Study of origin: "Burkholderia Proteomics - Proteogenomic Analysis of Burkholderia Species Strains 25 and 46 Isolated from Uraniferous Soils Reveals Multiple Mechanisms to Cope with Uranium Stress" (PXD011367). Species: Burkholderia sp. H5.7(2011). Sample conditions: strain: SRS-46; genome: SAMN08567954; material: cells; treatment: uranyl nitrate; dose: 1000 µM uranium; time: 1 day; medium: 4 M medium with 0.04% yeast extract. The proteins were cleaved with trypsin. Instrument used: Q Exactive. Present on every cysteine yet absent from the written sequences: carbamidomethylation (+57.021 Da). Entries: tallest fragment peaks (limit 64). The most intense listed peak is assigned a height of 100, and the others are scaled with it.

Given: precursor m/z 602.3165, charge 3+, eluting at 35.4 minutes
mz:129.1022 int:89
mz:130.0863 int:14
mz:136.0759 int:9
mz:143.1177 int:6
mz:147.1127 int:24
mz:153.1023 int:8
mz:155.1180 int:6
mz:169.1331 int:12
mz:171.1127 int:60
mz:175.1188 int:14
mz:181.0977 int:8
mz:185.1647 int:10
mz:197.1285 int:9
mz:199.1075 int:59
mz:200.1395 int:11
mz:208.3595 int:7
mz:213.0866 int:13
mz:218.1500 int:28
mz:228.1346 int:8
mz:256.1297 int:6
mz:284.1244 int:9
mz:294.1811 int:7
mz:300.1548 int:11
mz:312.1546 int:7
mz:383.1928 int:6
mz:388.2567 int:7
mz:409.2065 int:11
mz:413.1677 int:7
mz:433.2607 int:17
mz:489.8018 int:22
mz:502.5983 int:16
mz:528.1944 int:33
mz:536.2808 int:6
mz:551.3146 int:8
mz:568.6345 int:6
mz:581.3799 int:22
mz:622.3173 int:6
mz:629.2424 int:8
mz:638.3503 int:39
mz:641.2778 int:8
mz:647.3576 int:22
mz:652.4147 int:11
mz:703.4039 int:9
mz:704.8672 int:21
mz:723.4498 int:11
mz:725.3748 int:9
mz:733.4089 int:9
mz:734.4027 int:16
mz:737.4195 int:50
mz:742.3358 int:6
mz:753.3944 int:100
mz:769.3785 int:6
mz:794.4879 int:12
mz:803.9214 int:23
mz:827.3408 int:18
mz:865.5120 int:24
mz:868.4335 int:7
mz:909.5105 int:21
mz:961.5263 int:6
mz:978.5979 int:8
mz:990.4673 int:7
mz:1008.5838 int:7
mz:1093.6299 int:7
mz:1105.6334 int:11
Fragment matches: y1 147.1127 | y2 218.1500 | y4 388.2567 | y5 551.3146 | y6 638.3503 | y7 737.4195 | y8 865.5120 | y8^2 433.2607 | y9 978.5979 | y9^2 489.8018 | y10 1093.6299 | y12^2 647.3576 | y13^2 704.8672 | y14^2 753.3944 | y14^3 502.5983 | y15^2 803.9214 | y15^3 536.2808 | y16^3 568.6345 | b2 199.1075 | b3 300.1548 | b8 827.3408 | y1-H2O 129.1022 | y1-NH3 130.0863 | y2-H2O 200.1395 | b2-H2O 181.0977 | a2 171.1127 | int(PD) 213.0866 | int(PDA) 284.1244 | int(PDAE) 413.1677 | int(PDAED) 528.1944 | int(PDAEDI) 641.2778 | Imm-Y 136.0759
Hits: {"TPTPDAEDIKVSYGIAK": "99%"}
Mods: none | Elemental formula: C80H129N19O28 | Backbone bonds with an ion: 14 of 16 | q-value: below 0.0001 | From protein: Cell division protein FtsA (ftsA, A0A118CSR4) | Location: 248-264 | Neutral mass: 1803.928 Da | Order not shown by the fragments: A6-E7, G14-I15